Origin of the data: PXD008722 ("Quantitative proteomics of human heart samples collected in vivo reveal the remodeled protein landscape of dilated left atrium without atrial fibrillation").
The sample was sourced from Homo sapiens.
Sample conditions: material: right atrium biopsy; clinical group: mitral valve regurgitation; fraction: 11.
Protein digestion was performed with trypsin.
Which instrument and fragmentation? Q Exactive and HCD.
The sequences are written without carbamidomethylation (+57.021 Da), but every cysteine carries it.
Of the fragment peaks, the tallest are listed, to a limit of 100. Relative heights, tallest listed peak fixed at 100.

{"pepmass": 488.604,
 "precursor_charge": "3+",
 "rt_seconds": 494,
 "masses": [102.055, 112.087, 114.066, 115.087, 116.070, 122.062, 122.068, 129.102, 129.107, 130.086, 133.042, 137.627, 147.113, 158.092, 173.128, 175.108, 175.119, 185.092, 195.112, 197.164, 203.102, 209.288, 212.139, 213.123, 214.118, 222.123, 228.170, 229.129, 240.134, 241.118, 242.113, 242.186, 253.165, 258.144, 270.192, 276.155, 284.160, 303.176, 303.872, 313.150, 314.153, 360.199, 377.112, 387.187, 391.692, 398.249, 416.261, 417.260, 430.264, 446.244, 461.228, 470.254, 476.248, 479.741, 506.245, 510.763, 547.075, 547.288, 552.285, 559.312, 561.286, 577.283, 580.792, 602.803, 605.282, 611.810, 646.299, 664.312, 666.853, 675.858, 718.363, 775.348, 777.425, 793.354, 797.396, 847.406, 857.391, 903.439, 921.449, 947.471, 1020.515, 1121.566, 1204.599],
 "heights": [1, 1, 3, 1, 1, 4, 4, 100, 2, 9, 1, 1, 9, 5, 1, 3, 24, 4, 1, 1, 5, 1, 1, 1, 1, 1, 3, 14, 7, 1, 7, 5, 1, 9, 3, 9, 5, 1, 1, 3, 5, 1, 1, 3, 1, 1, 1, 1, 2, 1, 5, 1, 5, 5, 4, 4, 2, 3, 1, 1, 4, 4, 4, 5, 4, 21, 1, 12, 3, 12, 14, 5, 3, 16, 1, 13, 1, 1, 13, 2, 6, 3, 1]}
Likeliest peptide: IKTTVKESATEEK (prob. 0.99)
Theoretical neutral mass: 1462.7879 Da
Backbone bonds with an ion: 12 of 12
Species: Homo sapiens
Observed mass: 1462.790 Da
Order not fixed by the main ion series: none
Ion assignments:
- 147.11: y1
- 276.16: y2
- 203.10: y3^2
- 506.25: y4
- 577.28: y5
- 664.31: y6
- 793.35: y7
- 921.45: y8
- 461.23: y8^2
- 1020.52: y9
- 510.76: y9^2
- 1121.57: y10
- 561.29: y10^2
- 611.81: y11^2
- 675.86: y12^2
- 242.19: b2
- 129.10: y1-H2O
- 130.09: y1-NH3
- 258.14: y2-H2O
- 387.19: y3-H2O
- 646.30: y6-H2O
- 775.35: y7-H2O
- 903.44: y8-H2O
- 552.29: y10-H2O^2
- 1204.60: y11-H2O
- 602.80: y11-H2O^2
- 666.85: y12-H2O^2
- 430.26: internal-KTTV
- 102.06: E immonium